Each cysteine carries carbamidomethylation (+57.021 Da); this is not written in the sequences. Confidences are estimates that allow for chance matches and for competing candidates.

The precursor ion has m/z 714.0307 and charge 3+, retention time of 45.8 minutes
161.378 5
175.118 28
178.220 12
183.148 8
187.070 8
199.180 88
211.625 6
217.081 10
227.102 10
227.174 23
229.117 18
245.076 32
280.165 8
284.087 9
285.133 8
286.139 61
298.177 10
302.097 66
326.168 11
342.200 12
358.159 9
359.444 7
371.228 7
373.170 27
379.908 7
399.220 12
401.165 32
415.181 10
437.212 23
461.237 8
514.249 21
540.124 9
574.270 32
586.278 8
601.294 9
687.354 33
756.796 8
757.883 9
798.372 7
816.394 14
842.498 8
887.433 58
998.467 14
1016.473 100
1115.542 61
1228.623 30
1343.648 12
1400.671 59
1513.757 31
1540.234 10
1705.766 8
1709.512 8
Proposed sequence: IIDEGVLGDLVEAEIHFDR - 0.99
Elemental formula: C95H150N24O32
Share of listed intensity explained: 79%
Bond coverage: 14 of 18
From protein: Oxidoreductase domain protein (Fjoh_1166, A5FKS2)
Location: 134-152
Protein's organism: Flavobacterium johnsoniae
Observed mass: 2139.070 Da
Identified fragments: {"y8": 1016.473, "a2": 199.180, "int DEG": 302.097, "int EGV": 286.139, "y9": 1115.542, "y12": 1400.671, "y7": 887.433, "y5": 687.354, "int DE": 245.076, "int DEGV": 401.165, "y4": 574.270, "y13": 1513.757, "y10": 1228.623, "y1": 175.118, "y3": 437.212, "b2": 227.174, "int ID": 229.117, "y8-H2O": 998.467, "y6": 816.394, "b3": 342.200, "y11": 1343.648, "int EGVL": 399.220, "int IDEG": 415.181, "int DE-CO": 217.081, "int DEG-H2O": 284.087, "int IDE": 358.159, "int EG": 187.070, "int HF": 285.133}

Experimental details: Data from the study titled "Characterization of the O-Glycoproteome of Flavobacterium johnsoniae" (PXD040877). Biological source: Flavobacterium johnsoniae UW101. Sample conditions: strain: UW101; material: soluble fraction; extract: SDS-PAGE gel bands, trypsin digest. Enzyme used for proteolysis: trypsin. Instrument for these spectra: Orbitrap Fusion Lumos.